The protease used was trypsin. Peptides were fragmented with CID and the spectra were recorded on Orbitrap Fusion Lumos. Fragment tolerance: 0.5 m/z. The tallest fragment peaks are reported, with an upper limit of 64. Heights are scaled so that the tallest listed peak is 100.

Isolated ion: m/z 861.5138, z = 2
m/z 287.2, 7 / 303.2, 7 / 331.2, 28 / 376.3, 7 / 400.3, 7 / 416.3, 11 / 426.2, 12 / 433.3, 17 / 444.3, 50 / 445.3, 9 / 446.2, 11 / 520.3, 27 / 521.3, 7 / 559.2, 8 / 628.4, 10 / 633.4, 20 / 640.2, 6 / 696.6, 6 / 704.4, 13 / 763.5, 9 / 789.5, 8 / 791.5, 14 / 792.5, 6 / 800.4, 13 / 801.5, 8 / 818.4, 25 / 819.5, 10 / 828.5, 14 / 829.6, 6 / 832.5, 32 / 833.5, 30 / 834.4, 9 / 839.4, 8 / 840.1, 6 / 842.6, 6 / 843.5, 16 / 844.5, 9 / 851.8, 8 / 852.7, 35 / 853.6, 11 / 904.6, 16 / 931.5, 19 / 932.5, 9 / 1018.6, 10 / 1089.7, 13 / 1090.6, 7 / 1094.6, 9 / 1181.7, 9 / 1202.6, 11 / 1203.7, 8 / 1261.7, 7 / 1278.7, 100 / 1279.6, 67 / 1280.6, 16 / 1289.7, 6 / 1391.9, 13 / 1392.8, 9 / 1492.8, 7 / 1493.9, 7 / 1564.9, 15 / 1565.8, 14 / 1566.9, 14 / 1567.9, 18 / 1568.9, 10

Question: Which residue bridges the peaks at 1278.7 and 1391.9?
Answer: A residue mass of 113.1, that of leucine or isoleucine (L/I), matches the observed gap of 113.2.

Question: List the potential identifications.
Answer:
1) [TMT6plex]-TLPSYLNALSGK[TMT6plex] | 99%

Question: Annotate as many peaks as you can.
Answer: 303.2 is a1, 331.2 is b1, 376.3 is y1, 416.3 is a2 or y2-NH3, 426.2 is b2-H2O, 433.3 is y2, 444.3 is b2, 445.3 is b2 isotope, 520.3 is y3, 521.3 is y3 isotope, 628.4 is b4, 633.4 is y4, 640.2 is y10²⁺, 696.6 is y11²⁺, 704.4 is y5, 763.5 is a5, 791.5 is b5, 792.5 is b5 isotope, 800.4 is y6-H2O, 801.5 is y6-H2O isotope, 818.4 is y6, 819.5 is y6 isotope, 852.7 is precursor-H2O²⁺, 904.6 is b6, 931.5 is y7, 932.5 is y7 isotope, 1018.6 is b7, 1089.7 is b8, 1090.6 is b8 isotope, 1094.6 is y8, 1181.7 is y9, 1202.6 is b9, 1203.7 is b9 isotope, 1278.7 is y10, 1279.6 is y10 isotope, 1289.7 is b10, 1391.9 is y11, 1392.8 is y11 isotope

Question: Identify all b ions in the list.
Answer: b1, b2, b4, b5, b6, b7, b8, b9 and b10.